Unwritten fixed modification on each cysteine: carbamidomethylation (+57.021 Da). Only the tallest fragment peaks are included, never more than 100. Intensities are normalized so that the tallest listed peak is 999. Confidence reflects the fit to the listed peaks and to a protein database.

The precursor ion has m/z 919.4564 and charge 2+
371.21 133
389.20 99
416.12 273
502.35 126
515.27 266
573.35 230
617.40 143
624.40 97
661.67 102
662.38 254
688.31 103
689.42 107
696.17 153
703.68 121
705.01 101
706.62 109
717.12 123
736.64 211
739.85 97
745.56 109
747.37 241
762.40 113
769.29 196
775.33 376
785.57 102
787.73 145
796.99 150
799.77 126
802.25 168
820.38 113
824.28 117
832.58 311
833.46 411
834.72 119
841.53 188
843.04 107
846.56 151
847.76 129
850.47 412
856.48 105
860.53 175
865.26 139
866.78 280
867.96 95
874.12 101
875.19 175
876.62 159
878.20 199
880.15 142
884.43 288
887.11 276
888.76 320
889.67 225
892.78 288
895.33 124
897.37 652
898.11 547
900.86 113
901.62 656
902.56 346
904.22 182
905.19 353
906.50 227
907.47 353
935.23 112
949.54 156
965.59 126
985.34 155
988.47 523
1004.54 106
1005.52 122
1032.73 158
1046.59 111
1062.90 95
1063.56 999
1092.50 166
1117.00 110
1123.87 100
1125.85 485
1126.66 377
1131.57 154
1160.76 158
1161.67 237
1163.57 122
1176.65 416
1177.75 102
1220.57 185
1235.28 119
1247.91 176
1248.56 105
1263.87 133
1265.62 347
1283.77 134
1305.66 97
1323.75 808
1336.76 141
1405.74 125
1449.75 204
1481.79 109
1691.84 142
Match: (+43.01)-EGDAVFINVNYAIQNK (confidence 0.90)
Formula: C81H124N22O27
Calculated mass: 1836.9006 Da
Explained intensity: 33%
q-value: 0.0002
Species: Bacillus subtilis
Measured neutral mass: 1836.898 Da
Order taken from the database: E1-A4, N10-Y11, Q14-N15
Ions assigned:
371.21  y3-H2O
389.20  y3
416.12  b4
502.35  y4
515.27  b5
573.35  y5
662.38  b6 or y11++
747.37  a7
775.33  b7
833.46  y15++ or y7-NH3
850.47  y7
949.54  y8
988.47  b9
1046.59  y9-NH3
1063.56  y9
1176.65  y10
1177.75  y10 iso1
1248.56  b11-NH3
1265.62  b11
1323.75  y11
1336.76  b12
1405.74  y12-NH3
1449.75  b13
1691.84  b15

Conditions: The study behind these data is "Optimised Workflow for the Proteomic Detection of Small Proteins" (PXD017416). The biological source of the sample is Bacillus subtilis subsp. subtilis str. 168. Experimental condition: strain: 168 trp+; material: cells; extract: Lys-C digest; method: LTQ Orbitrap Elite, CID. Fragmentation technique: CID. Fragments were measured at unit resolution, so match them within 0.5 m/z.